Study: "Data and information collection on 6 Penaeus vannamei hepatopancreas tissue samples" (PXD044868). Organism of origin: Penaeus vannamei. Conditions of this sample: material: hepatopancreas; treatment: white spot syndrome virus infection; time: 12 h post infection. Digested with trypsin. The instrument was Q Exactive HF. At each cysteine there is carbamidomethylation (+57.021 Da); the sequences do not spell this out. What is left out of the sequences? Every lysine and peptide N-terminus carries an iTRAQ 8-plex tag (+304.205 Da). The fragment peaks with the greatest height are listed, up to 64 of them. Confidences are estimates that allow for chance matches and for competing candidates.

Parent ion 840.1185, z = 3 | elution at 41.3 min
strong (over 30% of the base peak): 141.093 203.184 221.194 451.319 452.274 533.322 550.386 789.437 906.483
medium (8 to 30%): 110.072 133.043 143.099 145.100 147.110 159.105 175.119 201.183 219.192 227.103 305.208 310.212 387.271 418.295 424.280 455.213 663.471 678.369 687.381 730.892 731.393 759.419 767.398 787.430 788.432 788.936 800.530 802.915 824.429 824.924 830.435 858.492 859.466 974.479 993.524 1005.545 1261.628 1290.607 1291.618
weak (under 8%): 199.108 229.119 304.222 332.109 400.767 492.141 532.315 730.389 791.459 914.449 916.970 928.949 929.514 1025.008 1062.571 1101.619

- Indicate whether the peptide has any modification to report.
  No, nothing to report.

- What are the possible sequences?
  LDPEVAQSLCGEDHIVK, 99%

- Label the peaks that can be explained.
  451.319 y1 | 550.386 y2 | 663.471 y3 | 800.530 y4 | 400.767 y4²⁺ | 1101.619 y7 | 731.393 y10²⁺ | 993.524 y15²⁺ | 418.295 b1 | 533.322 b2 | 759.419 b4 | 858.492 b5 | 929.514 b6 | 110.072 imm H | 133.043 imm C(cam)

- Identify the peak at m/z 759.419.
  At m/z 759.419: b4, corresponding to the first 4 residues (LDPE), charge 1+.

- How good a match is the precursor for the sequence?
  Calculated m/z: 840.1192; error: -0.9 ppm.

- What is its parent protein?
  TAR DNA-binding protein 43 (C7M84_000297, A0A423TX11), residues 238 to 254; the same sequence is also encoded elsewhere (other genes: 1).